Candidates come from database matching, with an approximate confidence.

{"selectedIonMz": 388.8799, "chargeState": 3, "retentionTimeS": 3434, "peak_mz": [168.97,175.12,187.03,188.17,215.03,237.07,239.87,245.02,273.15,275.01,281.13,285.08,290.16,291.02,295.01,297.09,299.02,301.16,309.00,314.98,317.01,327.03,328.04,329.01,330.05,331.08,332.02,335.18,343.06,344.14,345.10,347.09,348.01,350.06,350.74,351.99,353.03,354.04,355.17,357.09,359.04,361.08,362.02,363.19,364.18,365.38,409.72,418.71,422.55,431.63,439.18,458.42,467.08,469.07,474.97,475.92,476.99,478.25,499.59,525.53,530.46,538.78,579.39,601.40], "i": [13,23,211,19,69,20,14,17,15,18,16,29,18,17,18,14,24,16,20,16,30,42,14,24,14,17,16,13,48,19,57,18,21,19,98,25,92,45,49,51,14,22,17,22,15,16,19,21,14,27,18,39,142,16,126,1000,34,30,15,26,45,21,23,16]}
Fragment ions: 237.07 y2+ +FA | 478.25 y4+ +IK | 579.39 y5+ +T | 418.71 y7++ +EK | 475.92 y8++ +N | 350.74 y9+++ +V | 215.03 b2+ +DV | 329.01 b3+ +N | 187.03 a2+ | 467.08 y8-H2O++ or y8-NH3++
Best candidate: DVNEKTIKFA
P(correct): 99%
Alternative assignments: none found
Modified residues: none | Calculated monoisotopic mass: 1163.6186 Da | Mass error: -0.7 ppm | Intensity explained: 54% | Cleavages seen: 6 of 9 | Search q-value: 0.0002 | From protein: Chromatin-associated protein swi6 (swi6, P40381) | Location: 180-189 | Observed mass: 1163.618 Da | Order not shown by the fragments: E4-K5, I7-K8, F9-A10

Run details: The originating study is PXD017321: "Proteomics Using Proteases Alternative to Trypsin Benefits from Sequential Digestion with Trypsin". Sample from Schizosaccharomyces pombe OY26. Experimental condition: strain: oy26; material: whole cell lysate; extract: in-gel digest with AspN. Enzymatic digestion was performed using Asp-N. Acquired on LTQ Orbitrap Elite with CID. Low-resolution MS/MS; allow 0.5 m/z on fragment masses.